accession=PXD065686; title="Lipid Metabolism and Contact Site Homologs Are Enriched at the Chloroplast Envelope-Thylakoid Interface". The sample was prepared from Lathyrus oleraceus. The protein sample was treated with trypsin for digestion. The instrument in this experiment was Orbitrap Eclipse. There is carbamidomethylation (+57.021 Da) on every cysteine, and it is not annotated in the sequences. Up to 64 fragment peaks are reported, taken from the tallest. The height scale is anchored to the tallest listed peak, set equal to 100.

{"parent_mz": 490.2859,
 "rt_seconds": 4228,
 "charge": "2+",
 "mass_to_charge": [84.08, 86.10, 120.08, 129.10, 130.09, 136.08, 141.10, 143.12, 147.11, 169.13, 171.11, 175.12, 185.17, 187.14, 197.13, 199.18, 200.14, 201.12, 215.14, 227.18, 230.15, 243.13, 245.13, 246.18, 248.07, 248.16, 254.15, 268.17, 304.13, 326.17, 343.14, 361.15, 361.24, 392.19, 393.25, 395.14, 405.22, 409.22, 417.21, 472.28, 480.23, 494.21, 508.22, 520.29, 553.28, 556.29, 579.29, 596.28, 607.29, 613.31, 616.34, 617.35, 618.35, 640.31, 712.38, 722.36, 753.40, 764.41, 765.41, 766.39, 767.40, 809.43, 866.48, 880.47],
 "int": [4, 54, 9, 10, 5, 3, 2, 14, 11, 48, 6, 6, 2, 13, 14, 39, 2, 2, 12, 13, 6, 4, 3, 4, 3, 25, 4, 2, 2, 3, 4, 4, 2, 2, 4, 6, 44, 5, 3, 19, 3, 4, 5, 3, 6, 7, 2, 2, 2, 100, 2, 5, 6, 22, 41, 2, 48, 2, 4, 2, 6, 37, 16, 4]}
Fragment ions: y1 +K at 147.11 | y2 +V at 246.18 | y3 +F at 393.25 | y4 +C at 553.28 | y5 +S at 640.31 | y6 +I at 753.40 | y7 +L at 866.48 | b2 +IL at 227.18 | y1-H2O at 129.10 | y1-NH3 at 130.09 | a2 at 199.18 | int ISC-H2O at 343.14 | int ISC at 361.15 | int SCF at 395.14 | int SCFV at 494.21 | int ISCF at 508.22 | immonium K-NH3 at 84.08 | immonium L/I at 86.10 | immonium F at 120.08
Possible peptides: {"ILISCFVK": 0.99}
Modifications: only the fixed ones; Elemental formula: C46H78N10O11S; Calculated mass: 978.5572 Da; Precursor error: +0.0 ppm; Explained intensity: 36%; Backbone bonds with an ion: 7 of 7; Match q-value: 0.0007
Probably co-isolated: VAPVGFFSR, charge 2, m/z 490.27; its peaks: b2 at 171.11 | y1 at 175.12 | b3 at 268.17 | y3 at 409.22 | y4 at 556.29 | y5 at 613.31 | y6 at 712.38 | y7 at 809.43 | y8 at 880.47